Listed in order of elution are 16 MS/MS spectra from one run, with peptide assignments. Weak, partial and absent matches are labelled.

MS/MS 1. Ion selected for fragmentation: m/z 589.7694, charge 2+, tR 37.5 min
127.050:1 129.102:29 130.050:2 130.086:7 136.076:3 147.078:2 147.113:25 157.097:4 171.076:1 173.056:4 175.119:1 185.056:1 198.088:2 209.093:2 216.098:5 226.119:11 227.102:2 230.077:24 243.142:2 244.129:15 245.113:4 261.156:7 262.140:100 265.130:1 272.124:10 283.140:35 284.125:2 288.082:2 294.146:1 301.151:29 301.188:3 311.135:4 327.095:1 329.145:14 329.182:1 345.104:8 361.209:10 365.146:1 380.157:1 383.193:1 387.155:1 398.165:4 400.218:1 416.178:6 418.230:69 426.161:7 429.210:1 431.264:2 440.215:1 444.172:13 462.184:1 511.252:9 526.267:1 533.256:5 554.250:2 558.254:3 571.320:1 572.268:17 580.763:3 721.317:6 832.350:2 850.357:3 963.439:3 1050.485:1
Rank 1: QSLEYEN(-nh3)QGK, 25%; else QSLEYENQ(-nh3)GK, 10%; else something else, 65%
Precursor neutral mass: 1177.524 Da
Peak identities (first sequence): 129.102 = y1-H2O, 147.113 = y1, 130.086 = y1-NH3, 721.317 = y6, 216.098 = b2, 850.357 = y7, 580.763 = parent-H2O++, 963.439 = y8, 136.076 = imm Y, 558.254 = y5, 301.188 = a3, 198.088 = b2-H2O, 832.350 = y7-H2O, 429.210 = y4, 440.215 = b4-H2O, 329.182 = b3

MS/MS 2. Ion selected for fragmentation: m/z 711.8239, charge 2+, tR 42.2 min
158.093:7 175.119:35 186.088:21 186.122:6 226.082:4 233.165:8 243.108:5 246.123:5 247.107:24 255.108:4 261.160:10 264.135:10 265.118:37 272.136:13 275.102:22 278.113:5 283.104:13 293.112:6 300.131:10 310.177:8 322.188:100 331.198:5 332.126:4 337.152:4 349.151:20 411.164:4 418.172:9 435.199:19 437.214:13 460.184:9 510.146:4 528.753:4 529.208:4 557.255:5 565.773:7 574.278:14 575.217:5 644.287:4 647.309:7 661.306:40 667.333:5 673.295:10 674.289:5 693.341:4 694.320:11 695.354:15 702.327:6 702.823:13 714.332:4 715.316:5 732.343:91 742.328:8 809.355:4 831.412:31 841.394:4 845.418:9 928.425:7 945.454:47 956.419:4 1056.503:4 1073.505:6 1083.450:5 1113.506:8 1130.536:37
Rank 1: Q(deam)YGQNVASHDFR, 99%
Theoretical neutral mass: 1421.6324 Da
Protein: Egg-specific protein (693022, Q17219)
Precursor neutral mass: 1421.633 Da
Peak identities: 322.188 = y2, 732.343 = y6, 945.454 = y8, 661.306 = y5, 265.118 = a2, 1130.536 = y10, 175.119 = y1, 831.412 = y7, 275.102 = b2-H2O, 186.088 = int(GQ), 349.151 = int(YGQ), 574.278 = y4, 702.823 = parent-H2O++, 437.214 = y3, 300.131 = int(GQN), 673.295 = b6-H2O, 460.184 = b4-H2O, 1113.506 = y10-NH3, 928.425 = y8-NH3, 647.309 = y11++, 158.093 = y1-NH3, 565.773 = y10++, 293.112 = b2, 1073.505 = y9, 243.108 = int(QN), 1083.450 = b10-H2O, 715.316 = y6-NH3, 411.164 = int(ASHD), 332.126 = b3-H2O, 714.332 = y6-H2O, 528.753 = y9-NH3++

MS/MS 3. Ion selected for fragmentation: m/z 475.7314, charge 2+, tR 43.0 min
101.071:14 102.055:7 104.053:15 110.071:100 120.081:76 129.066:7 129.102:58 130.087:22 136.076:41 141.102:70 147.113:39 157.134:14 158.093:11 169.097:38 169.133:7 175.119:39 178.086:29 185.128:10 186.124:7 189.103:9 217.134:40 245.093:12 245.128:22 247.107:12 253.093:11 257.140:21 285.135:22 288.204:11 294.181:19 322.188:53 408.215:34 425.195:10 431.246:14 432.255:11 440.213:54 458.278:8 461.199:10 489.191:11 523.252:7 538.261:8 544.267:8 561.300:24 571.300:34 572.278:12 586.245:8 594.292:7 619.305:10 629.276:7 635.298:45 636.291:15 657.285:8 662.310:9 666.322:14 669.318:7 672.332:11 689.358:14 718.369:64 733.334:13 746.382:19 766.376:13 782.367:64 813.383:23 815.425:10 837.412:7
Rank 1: APFGM(ox)HFK, 75%; else something else, 25%
Precursor neutral mass: 949.448 Da
Peak identities: 110.071 = imm H, 120.081 = imm F, 141.102 = a2, 782.367 = y6, 718.369 = y6-CH4SO, 129.102 = y1-H2O, 440.213 = y7++, 635.298 = y5, 147.113 = y1, 169.097 = b2, 571.300 = y5-CH4SO, 408.215 = y7-CH4SO++, 130.087 = y1-NH3, 294.181 = y2, 104.053 = imm M, 431.246 = y3, 489.191 = int(FGM(ox)H), 815.425 = y7-CH4SO, 586.245 = int(PFGM(ox)H), 657.285 = b6

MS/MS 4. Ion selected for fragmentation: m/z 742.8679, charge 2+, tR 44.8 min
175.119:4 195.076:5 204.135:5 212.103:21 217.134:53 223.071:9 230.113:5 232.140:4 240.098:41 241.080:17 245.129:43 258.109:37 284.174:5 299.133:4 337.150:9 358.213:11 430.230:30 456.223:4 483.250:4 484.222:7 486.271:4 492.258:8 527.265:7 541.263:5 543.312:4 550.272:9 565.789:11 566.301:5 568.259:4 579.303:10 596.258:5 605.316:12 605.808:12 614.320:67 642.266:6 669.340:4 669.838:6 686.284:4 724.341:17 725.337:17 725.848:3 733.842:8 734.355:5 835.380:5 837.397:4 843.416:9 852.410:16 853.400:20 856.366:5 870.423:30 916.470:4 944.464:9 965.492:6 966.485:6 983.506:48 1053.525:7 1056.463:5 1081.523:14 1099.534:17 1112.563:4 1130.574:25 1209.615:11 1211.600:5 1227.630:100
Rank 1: EQPFLQYH(cam)THK, 65%; else EQPFLQYHTHK(cam), 5%; else something else, 30%
Precursor neutral mass: 1483.721 Da
Peak identities (first sequence): 1227.630 = y9, 614.320 = y9++, 217.134 = int(PF-CO), 983.506 = y7, 245.129 = int(PF), 240.098 = b2-H2O, 258.109 = b2, 870.423 = y6, 1130.574 = y8, 853.400 = y6-NH3, 241.080 = b2-NH3, 725.337 = y5-NH3, 852.410 = y6-H2O, 605.316 = y9-H2O++, 605.808 = y9-NH3++, 1209.615 = y9-H2O, 358.213 = int(PFL), 565.789 = y8++, 579.303 = y4, 337.150 = b3-H2O, 843.416 = int(PFLQYH(cam)), 492.258 = y7++, 484.222 = b4-H2O, 669.838 = y10-NH3++, 966.485 = y7-NH3, 965.492 = y7-H2O, 734.355 = parent-NH3++, 284.174 = y2, 596.258 = int(YH(cam)TH), 230.113 = a2, 486.271 = int(QPFL), 669.340 = y10-H2O++, 483.250 = y7-H2O++, 1112.563 = y8-H2O

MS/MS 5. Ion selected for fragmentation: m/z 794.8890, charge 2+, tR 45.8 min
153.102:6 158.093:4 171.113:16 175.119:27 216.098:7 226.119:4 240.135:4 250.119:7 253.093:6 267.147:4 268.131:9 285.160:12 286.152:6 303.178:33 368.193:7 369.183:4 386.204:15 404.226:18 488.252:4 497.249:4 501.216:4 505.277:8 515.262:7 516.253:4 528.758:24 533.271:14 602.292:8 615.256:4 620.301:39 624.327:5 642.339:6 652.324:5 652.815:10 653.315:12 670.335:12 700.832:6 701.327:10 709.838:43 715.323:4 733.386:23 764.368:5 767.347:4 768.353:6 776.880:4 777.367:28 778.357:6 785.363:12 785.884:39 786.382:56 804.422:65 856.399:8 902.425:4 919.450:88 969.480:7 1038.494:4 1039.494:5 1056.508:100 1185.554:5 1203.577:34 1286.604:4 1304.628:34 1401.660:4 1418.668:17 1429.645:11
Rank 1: (ac)-KNTFHDAISETQR, 90%
Theoretical neutral mass: 1587.7641 Da
Protein: Egg-specific protein (693022, Q17219)
Precursor neutral mass: 1587.763 Da
Peak identities: 1056.508 = b9, 919.450 = y8, 804.422 = y7, 786.382 = parent-NH3++, 709.838 = y12++, 620.301 = y5, 785.884 = parent-H2O++, 1203.577 = y10, 1304.628 = y11, 303.178 = y2, 175.119 = y1, 528.758 = b9++, 733.386 = y6, 404.226 = y3, 1418.668 = y12, 171.113 = b1, 386.204 = b3, 533.271 = b4, 785.363 = b6, 653.315 = y11++ iso1, 670.335 = b5, 701.327 = y12-NH3++, 652.815 = y11++, 268.131 = b2-NH3, 505.277 = a4, 856.399 = b7, 602.292 = y10++, 515.262 = b4-H2O, 368.193 = b3-H2O, 969.480 = b8, 216.098 = int(NT), 700.832 = y12-H2O++, 642.339 = a5, 253.093 = int(HD), 286.152 = y2-NH3, 1039.494 = b9-NH3, 652.324 = b5-H2O, 1185.554 = b10, 158.093 = y1-NH3, 767.347 = b6-H2O, 1286.604 = b11, 1038.494 = b9-H2O, 902.425 = y8-NH3, 267.147 = b2-H2O

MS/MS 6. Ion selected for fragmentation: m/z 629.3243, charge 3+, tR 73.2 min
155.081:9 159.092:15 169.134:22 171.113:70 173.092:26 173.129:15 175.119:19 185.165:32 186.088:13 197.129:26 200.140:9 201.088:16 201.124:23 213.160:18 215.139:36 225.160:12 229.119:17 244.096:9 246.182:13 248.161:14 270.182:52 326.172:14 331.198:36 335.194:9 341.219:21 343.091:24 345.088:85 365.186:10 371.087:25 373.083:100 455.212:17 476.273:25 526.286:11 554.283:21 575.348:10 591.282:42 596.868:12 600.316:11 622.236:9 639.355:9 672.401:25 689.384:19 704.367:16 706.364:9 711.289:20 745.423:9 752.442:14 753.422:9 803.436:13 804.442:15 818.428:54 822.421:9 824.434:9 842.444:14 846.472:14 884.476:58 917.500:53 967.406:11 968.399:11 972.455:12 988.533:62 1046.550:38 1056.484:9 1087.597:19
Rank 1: (ac)-ELPKFANEQDPVEVTK, 30%; else ELPK(ac)FANEQDPVEVTK, 5%; else something else, 65%
Precursor neutral mass: 1884.951 Da
Peak identities (first sequence): 476.273 = y4, 672.401 = y6, 842.444 = b7, 248.161 = y2, 575.348 = y5, 639.355 = b5-H2O, 824.434 = b7-H2O

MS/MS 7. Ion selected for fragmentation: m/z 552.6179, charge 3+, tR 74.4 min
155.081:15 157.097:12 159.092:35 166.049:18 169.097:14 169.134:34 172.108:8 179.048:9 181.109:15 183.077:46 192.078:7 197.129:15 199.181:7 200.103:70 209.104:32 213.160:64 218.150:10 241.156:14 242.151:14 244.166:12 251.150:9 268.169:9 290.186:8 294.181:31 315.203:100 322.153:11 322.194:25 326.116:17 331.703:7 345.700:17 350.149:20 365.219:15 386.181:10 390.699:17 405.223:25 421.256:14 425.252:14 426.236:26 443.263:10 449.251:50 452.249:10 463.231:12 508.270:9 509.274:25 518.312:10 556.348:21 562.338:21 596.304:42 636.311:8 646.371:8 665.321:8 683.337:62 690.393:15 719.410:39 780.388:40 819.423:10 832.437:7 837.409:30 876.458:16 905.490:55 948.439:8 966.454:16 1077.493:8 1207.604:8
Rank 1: (+26)-TLAHLQEGPSSGSAFK, 85%; else something else, 15%
Theoretical neutral mass: 1654.8315 Da
Precursor neutral mass: 1654.832 Da
Peak identities: 213.160 = a2, 683.337 = y7, 449.251 = b4, 596.304 = y6, 780.388 = y8, 294.181 = y2, 837.409 = y9, 509.274 = y5, 562.338 = b5, 390.699 = y8++, 345.700 = b6++, 876.458 = b8, 966.454 = y10, 690.393 = b6, 365.219 = y3, 421.256 = a4, 241.156 = b2, 452.249 = y4, 948.439 = y10-H2O, 1207.604 = y12, 665.321 = y7-H2O, 1077.493 = y11-NH3

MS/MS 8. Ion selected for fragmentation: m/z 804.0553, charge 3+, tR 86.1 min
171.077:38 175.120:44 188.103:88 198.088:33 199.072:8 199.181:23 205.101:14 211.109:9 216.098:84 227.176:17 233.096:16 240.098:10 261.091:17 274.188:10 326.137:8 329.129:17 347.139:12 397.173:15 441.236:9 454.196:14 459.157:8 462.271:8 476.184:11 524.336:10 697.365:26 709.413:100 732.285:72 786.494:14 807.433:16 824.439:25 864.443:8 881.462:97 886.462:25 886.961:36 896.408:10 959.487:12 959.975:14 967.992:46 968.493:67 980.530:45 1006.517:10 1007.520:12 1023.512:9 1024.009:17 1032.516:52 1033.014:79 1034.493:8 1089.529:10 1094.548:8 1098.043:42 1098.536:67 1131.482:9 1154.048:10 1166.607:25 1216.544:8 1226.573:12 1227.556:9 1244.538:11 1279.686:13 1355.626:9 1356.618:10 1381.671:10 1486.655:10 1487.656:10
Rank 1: NTMEYC(cam)YK(ac)LWVGNGQHIVR, 30%; else something else, 70%
Precursor neutral mass: 2409.144 Da
Peak identities: 709.413 = y6, 188.103 = a2, 216.098 = b2, 1033.014 = y16++ iso1, 968.493 = y15++ iso1, 1098.536 = y17++ iso1, 1032.516 = y16++, 967.992 = y15++, 175.120 = y1, 1098.043 = y17++, 886.961 = y14++ iso1, 198.088 = b2-H2O, 886.462 = y14++, 1024.009 = y16-NH3++, 329.129 = b3-H2O, 959.487 = y15-NH3++, 347.139 = b3, 476.184 = b4, 1089.529 = y17-NH3++, 274.188 = y2, 524.336 = y4, 1023.512 = y16-H2O++, 459.157 = b4-NH3, 199.072 = b2-NH3

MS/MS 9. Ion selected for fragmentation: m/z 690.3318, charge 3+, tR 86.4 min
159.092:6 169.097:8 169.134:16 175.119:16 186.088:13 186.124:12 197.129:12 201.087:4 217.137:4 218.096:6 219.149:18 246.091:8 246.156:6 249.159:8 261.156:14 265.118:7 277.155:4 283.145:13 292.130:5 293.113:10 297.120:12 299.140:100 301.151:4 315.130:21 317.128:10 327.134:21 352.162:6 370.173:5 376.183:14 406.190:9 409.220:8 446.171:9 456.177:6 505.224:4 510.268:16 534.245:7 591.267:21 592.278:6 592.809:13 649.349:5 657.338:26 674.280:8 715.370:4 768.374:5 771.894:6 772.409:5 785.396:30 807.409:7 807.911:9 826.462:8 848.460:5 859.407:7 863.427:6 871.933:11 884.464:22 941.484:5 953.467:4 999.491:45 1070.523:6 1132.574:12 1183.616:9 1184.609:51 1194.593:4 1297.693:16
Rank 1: YYEANMIK(cam)DVQFTYAR, 90%
Theoretical neutral mass: 2067.9724 Da
Protein: Vitellogenin (A0A8R2M827)
Precursor neutral mass: 2067.974 Da
Peak identities: 299.140 = a2, 1184.609 = y9, 999.491 = y8, 785.396 = y6, 657.338 = y5, 884.464 = y7, 327.134 = b2, 315.130 = int(EAN), 175.119 = y1, 1297.693 = y10, 510.268 = y4, 186.088 = int(AN), 592.809 = y9++, 297.120 = int(EAN-H2O), 871.933 = y14++, 317.128 = int(ANM), 293.113 = int(YE), 807.911 = y13++ iso1, 446.171 = int(EANM), 409.220 = y3, 246.091 = int(NM), 807.409 = y13++, 265.118 = int(TY), 246.156 = y2, 456.177 = b3, 771.894 = y12++, 218.096 = int(NM-CO), 768.374 = y6-NH3, 649.349 = y10++, 301.151 = int(K(cam)D), 953.467 = y15++, 201.087 = int(EA)

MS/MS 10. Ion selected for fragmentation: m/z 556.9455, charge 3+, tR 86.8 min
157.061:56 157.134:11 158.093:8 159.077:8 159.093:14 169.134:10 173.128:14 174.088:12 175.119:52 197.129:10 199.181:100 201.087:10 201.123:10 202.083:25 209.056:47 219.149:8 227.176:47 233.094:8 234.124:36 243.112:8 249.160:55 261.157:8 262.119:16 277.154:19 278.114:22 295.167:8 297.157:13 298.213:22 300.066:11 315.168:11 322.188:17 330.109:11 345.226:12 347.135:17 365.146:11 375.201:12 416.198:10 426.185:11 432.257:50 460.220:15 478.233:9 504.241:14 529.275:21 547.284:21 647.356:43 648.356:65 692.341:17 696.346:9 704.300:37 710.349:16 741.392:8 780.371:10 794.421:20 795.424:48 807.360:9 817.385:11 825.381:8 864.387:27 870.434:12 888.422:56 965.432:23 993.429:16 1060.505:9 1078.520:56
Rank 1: unknown
Precursor neutral mass: 1667.815 Da

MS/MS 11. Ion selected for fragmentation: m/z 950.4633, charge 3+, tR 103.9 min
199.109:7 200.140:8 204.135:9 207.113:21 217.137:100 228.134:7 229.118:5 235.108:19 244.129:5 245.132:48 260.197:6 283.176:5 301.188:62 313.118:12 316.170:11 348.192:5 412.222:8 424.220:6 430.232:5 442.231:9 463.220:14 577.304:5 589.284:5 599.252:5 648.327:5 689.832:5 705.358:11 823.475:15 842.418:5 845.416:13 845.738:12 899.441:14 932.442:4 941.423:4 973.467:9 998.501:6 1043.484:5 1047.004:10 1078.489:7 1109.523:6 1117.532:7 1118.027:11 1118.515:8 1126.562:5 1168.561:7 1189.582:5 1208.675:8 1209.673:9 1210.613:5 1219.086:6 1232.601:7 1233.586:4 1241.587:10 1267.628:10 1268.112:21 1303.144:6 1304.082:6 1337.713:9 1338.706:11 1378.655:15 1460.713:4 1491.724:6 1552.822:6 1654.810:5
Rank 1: MIAPTSK(fo)FYQYIHDQVGHGAFEPGK, 85%; else something else, 15%
Theoretical neutral mass: 2848.3643 Da
Protein: Egg-specific protein (693022, Q17219)
Precursor neutral mass: 2848.368 Da
Peak identities: 217.137 = a2, 301.188 = y3, 245.132 = b2, 1378.655 = y13, 899.441 = y9, 845.416 = y22+++, 705.358 = y7, 316.170 = b3, 1267.628 = y22++, 1241.587 = y12, 1047.004 = y18++, 204.135 = y2, 973.467 = y17++, 442.231 = int(PTSK(fo)), 200.140 = int(QV-CO), 412.222 = y4-H2O, 199.109 = int(PT), 1168.561 = y20++, 228.134 = int(QV), 1219.086 = y21++, 1303.144 = y23++, 1491.724 = y14, 998.501 = y10, 842.418 = y8, 1126.562 = y11, 589.284 = b10-H2O++, 1654.810 = y15, 244.129 = int(SK(fo)), 577.304 = y5, 689.832 = y13++, 283.176 = y3-H2O, 430.232 = y4

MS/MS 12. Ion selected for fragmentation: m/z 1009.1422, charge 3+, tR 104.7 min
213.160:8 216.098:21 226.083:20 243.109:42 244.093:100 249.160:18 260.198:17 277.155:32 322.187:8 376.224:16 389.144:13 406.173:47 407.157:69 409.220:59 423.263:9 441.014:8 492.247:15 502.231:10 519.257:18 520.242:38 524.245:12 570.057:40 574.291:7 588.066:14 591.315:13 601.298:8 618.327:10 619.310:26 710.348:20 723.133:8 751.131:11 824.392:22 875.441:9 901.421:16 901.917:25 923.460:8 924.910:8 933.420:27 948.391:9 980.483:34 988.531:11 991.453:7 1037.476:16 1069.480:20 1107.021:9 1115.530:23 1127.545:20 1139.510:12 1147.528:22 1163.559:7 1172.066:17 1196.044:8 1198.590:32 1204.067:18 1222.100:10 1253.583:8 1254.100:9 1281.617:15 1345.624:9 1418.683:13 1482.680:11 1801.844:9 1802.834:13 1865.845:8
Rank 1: N(deam)QYLVLGVGTNPNGDHM(ox)AFGVNSVDSFR, 60%; else NQYLVLGVGTNPNGDHM(ox)AFGVNSVDSFR selected as M+1, 15%; else NQ(deam)YLVLGVGTNPNGDHM(ox)AFGVNSVDSFR, 5%; else something else, 20%
Precursor neutral mass: 3024.405 Da
Peak identities (first sequence): 244.093 = b2, 407.157 = b3, 409.220 = y3, 520.242 = b4, 980.483 = y9, 277.155 = int(YL), 1198.590 = y11, 933.420 = y17++, 619.310 = b5, 901.917 = y17-CH4SO++ iso1, 824.392 = y7, 1147.528 = y22++, 216.098 = a2, 1069.480 = y20++, 226.083 = b2-H2O, 1127.545 = y10, 710.348 = y6, 1204.067 = y23++, 249.160 = int(YL-CO), 1172.066 = y23-CH4SO++, 376.224 = int(YLV), 901.421 = y17-CH4SO++, 1037.476 = y20-CH4SO++, 1281.617 = y12-CH4SO, 492.247 = a4, 591.315 = a5, 389.144 = b3-H2O, 1418.683 = y13-CH4SO, 524.245 = y4, 1482.680 = y13, 502.231 = b4-H2O, 1345.624 = y12, 1865.845 = y17, 923.460 = y8, 213.160 = int(LV), 1253.583 = y24++, 924.910 = y17-NH3++, 601.298 = b5-H2O, 322.187 = y2

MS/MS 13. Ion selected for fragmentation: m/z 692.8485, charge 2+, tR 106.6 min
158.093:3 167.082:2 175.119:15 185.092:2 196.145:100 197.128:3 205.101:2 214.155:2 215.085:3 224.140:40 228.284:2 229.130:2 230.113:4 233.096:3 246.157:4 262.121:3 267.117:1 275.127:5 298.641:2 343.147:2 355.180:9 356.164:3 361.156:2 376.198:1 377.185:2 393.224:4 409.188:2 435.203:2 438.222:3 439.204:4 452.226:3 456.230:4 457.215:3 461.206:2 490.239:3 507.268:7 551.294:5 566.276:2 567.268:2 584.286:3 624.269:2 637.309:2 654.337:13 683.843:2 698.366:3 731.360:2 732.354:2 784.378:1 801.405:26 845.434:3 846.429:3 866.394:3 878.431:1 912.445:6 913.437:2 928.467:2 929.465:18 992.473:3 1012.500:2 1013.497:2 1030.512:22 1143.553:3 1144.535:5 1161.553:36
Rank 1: no confident match
Precursor neutral mass: 1383.682 Da

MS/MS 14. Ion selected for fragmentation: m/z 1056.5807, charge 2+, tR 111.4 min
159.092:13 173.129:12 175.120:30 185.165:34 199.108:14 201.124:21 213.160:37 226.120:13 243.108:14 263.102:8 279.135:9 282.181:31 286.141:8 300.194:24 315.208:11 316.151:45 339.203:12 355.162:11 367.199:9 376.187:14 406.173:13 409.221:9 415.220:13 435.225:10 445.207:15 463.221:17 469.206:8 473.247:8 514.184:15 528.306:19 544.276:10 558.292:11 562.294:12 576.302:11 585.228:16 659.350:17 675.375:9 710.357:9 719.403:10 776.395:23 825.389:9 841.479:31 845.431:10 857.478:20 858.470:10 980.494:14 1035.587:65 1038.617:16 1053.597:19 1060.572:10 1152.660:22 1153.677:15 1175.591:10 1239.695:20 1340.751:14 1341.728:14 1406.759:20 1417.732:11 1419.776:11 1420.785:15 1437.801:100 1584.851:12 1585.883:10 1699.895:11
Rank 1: IVSLDFPTSVP(ox)VPQENLIK, 40%; else IVSLDFPTSVPVP(ox)QENLIK, 30%; else something else, 30%
Precursor neutral mass: 2111.147 Da
Peak identities (first sequence): 1437.801 = y13, 1035.587 = y9-H2O, 316.151 = int(SLD), 213.160 = b2, 185.165 = a2, 282.181 = b3-H2O, 841.479 = y7, 300.194 = b3, 1152.660 = y10, 201.124 = int(SL), 1239.695 = y11, 1053.597 = y9, 528.306 = b5, 463.221 = int(SLDF), 1420.785 = y13-NH3, 376.187 = int(LDF), 1340.751 = y12, 199.108 = int(PT), 415.220 = int(VSLD), 226.120 = int(PQ), 173.129 = int(SL-CO), 1584.851 = y14, 1419.776 = y13-H2O, 355.162 = int(PQE), 1699.895 = y15, 719.403 = y13++, 675.375 = b6, 469.206 = int(PQEN), 286.141 = int(PTS), 263.102 = int(DF)

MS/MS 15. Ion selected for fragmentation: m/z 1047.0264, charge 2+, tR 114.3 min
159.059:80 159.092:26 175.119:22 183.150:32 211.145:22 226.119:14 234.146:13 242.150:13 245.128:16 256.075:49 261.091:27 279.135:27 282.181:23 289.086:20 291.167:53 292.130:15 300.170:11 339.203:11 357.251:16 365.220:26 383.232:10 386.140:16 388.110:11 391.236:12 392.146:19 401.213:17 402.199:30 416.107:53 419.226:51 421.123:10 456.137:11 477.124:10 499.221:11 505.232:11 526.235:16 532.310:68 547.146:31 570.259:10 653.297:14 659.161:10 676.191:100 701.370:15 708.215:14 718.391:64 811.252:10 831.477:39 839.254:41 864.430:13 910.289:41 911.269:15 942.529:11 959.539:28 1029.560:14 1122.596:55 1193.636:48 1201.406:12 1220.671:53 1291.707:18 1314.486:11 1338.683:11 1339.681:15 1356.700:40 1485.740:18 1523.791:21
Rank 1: (ac)-DMPIATMAPGALSFYQPLK, 35%; else something else, 65%
Precursor neutral mass: 2092.038 Da
Peak identities: 1220.671 = y11, 261.091 = a2, 1523.791 = y14, 289.086 = b2, 1291.707 = y12, 357.251 = y3, 386.140 = b3, 653.297 = b6-H2O, 499.221 = b4, 570.259 = b5

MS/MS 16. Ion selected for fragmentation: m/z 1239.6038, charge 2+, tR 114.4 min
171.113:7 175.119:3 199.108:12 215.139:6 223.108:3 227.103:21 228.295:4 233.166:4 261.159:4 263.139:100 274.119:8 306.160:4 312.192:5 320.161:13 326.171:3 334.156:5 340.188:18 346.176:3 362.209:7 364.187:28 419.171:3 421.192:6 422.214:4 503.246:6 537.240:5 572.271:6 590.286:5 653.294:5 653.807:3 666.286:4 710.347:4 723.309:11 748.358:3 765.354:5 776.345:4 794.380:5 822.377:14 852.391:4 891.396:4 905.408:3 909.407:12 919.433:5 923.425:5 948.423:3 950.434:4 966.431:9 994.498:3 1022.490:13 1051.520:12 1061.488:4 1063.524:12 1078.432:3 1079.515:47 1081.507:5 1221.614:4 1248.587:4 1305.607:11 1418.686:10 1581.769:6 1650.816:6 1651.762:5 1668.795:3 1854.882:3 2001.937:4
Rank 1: AVGH(cam)DGEVSGLPEIYSWFITPF, 65%; else (cam)-AVGHDGEVSGLPEIYSWFITPF, 5%; else something else, 30%
Precursor neutral mass: 2477.193 Da
Peak identities (first sequence): 263.139 = y2, 1079.515 = b11, 364.187 = y3, 227.103 = int(PE), 340.188 = int(LPE), 822.377 = b8, 199.108 = int(TP), 1051.520 = a11, 909.407 = b9, 1305.607 = b13, 723.309 = b7, 1418.686 = b14, 966.431 = b10, 274.119 = int(SW), 171.113 = b2, 362.209 = int(FIT), 1581.769 = b15, 215.139 = int(IT), 537.240 = b5, 312.192 = int(ITP), 794.380 = a8, 590.286 = int(PEIYS), 334.156 = int(WF), 233.166 = int(FI-CO), 2001.937 = b18, 891.396 = b9-H2O, 306.160 = int(WF-CO), 422.214 = b4, 1061.488 = b11-H2O, 261.159 = int(FI), 346.176 = y3-H2O, 948.423 = b10-H2O, 1668.795 = b16, 1854.882 = b17

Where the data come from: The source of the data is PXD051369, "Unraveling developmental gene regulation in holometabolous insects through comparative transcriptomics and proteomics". The biological source of the sample is Bombyx mori. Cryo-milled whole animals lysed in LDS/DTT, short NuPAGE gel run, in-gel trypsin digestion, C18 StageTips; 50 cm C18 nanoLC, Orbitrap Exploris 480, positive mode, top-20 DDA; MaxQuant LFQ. Sample conditions: material: whole animal; time: egg, freshly laid (white); stage: egg. The protease here was trypsin. Fragment spectra were generated by HCD and measured on Orbitrap Exploris 480.